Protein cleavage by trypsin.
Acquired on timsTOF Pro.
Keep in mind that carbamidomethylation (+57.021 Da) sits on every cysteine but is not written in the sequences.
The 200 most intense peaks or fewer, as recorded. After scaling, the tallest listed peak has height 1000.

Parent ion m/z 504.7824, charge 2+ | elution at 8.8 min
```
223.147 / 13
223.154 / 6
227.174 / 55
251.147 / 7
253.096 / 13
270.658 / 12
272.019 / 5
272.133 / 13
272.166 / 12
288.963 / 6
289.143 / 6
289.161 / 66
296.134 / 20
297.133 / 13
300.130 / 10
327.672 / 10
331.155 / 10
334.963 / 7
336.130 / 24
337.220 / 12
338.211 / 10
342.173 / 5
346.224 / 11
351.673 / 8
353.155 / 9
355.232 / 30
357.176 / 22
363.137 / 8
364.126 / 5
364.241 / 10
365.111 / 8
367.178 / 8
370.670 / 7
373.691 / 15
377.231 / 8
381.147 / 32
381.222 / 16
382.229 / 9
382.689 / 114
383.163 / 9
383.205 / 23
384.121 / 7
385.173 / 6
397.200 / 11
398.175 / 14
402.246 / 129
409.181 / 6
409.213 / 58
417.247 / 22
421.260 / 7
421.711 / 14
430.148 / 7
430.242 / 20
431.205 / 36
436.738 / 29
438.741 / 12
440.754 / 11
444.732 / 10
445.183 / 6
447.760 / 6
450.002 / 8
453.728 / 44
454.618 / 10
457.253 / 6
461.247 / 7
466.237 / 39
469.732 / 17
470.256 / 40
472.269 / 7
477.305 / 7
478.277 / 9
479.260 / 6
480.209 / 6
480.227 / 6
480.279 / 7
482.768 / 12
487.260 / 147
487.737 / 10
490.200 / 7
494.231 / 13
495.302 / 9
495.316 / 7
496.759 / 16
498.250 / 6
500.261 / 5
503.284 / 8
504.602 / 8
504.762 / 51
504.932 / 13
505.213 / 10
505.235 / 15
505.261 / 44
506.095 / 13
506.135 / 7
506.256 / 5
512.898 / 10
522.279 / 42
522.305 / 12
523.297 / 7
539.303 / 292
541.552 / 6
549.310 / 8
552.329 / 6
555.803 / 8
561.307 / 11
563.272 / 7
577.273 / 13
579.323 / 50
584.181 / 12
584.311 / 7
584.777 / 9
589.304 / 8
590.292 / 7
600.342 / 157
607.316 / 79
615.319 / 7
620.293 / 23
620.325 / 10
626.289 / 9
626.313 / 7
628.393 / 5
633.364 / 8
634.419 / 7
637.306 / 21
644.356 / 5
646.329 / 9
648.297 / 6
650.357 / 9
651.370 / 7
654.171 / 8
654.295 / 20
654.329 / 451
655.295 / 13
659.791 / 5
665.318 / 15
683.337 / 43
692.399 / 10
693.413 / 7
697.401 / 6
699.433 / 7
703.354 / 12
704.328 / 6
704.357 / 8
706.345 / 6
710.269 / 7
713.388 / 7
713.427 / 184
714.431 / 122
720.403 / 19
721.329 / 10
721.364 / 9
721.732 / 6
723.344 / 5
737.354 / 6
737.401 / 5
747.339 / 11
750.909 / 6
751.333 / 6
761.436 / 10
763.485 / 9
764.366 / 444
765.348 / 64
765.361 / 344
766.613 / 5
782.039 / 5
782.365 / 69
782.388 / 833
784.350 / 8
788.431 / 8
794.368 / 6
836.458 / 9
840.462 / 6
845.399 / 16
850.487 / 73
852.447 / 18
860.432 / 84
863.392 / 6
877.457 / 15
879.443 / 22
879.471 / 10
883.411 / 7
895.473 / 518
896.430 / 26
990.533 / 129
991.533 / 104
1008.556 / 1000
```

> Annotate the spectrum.
- y2 +NR, 289.161
- y3 +I, 402.246
- y4 +H, 539.303
- y5 +D, 654.329
- y5²⁺, 327.672
- y6 +Q, 782.388
- y7 +L, 895.473
- b2 +LL, 227.174
- b3 +Q, 355.232
- b4 +D, 470.256
- b5 +H, 607.316
- b6 +I, 720.403
- y2-NH3, 272.133
- y4-NH3, 522.279
- y5-NH3, 637.306
- y6-H2O, 764.366
- y6-NH3, 765.348
- y6-H2O²⁺, 382.689
- y7-H2O, 877.457
- b3-H2O, 337.220
- b3-NH3, 338.211
- b5-H2O, 589.304
- b5-NH3, 590.292
- b7-NH3²⁺, 409.213
- a5, 579.323
- precursor, 1008.556
- internal LQD, 357.176
- internal LQDH, 494.231

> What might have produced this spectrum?
- LLQDHINR	99%

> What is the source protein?
Protein translocation protein SEC63 (SEC63, P14906), residues 305 to 312.